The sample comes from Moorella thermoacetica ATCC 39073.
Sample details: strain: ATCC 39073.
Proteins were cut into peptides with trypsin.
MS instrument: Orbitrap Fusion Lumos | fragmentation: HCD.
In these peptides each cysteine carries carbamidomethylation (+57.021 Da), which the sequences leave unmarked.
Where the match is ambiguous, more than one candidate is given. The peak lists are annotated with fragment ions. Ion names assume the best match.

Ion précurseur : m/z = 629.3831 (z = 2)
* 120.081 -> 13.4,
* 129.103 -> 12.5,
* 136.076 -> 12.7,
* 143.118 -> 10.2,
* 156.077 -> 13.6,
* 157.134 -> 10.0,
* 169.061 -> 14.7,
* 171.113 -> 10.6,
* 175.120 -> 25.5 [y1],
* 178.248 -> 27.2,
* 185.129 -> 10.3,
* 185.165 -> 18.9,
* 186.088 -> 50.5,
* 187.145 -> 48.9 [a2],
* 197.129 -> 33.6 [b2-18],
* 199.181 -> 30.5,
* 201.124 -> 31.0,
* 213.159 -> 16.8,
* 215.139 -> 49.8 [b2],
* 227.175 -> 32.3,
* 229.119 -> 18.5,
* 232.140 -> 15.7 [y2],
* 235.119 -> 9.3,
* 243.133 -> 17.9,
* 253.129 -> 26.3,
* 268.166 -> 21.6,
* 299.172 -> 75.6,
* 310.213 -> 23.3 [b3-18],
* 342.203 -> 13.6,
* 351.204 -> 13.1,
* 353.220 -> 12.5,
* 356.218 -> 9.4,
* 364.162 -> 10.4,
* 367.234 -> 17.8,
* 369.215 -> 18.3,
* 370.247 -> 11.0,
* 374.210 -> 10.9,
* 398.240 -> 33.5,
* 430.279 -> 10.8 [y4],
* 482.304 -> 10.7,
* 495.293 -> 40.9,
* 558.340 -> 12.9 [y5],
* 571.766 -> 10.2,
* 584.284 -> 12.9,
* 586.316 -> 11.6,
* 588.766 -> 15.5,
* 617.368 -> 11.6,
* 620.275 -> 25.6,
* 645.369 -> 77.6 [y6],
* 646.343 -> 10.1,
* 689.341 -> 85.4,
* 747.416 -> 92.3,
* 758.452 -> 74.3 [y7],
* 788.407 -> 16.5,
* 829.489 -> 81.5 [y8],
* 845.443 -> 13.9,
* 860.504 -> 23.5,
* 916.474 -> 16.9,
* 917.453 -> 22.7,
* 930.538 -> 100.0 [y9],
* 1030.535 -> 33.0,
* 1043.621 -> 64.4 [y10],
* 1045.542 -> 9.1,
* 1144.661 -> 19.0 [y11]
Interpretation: ITLTAISQVVGR
Chance of being right: 0.50
Competing matches: ITITAISQVVGR [0.50]
I/L variants: identical fragment masses.